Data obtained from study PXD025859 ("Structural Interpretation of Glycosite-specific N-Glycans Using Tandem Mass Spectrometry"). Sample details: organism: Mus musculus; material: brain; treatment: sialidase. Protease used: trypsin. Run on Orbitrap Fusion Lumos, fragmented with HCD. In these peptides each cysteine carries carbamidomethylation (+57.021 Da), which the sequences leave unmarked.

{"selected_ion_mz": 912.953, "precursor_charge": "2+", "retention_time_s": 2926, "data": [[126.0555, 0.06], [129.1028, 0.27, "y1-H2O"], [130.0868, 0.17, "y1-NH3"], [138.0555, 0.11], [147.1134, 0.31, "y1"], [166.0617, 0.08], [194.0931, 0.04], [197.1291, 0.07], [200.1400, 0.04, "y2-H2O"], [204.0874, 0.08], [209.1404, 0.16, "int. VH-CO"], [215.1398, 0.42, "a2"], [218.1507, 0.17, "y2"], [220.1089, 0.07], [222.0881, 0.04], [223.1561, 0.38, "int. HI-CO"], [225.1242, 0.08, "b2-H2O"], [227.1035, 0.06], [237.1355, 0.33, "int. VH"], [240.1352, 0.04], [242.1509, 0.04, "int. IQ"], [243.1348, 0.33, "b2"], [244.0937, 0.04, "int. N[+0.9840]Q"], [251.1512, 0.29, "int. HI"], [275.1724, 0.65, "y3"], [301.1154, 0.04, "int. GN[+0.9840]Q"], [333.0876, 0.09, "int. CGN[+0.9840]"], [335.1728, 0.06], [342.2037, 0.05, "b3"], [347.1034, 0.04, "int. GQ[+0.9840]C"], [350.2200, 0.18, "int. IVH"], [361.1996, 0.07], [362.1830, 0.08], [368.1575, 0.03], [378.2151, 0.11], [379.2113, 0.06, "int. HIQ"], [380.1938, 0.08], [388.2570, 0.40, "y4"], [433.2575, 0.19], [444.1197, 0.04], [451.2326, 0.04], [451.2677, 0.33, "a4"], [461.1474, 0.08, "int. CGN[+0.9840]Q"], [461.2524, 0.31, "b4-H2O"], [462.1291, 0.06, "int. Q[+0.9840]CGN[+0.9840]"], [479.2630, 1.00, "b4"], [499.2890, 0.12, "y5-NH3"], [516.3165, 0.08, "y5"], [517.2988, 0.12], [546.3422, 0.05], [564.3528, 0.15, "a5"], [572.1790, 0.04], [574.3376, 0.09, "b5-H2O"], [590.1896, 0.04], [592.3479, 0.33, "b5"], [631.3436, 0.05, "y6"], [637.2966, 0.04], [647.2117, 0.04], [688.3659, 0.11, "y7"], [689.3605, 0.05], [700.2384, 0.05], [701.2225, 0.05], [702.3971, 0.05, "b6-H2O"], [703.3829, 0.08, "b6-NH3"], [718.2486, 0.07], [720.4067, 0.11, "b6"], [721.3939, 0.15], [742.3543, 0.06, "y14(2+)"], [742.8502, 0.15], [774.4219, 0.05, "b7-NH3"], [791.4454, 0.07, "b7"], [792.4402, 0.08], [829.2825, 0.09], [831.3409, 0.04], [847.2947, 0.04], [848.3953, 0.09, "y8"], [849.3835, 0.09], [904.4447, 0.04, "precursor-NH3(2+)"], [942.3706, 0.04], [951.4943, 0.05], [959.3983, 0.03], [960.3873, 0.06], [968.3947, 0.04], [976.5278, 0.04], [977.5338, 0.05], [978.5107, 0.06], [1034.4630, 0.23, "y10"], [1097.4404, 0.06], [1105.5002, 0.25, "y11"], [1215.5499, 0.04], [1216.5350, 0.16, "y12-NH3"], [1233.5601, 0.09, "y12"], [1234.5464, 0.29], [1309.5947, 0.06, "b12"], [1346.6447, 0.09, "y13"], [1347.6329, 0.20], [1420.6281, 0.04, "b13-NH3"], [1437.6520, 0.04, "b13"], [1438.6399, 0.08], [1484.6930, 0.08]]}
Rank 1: EIVHIQAGQ[+0.9840]CGN[+0.9840]QIGAK 0.45; alternatively EIVHLQAGQ[+0.9840]CGN[+0.9840]QIGAK 0.45; alternatively EIVHIQAGQ[+0.9840]CGNQ[+0.9840]IGAK 0.05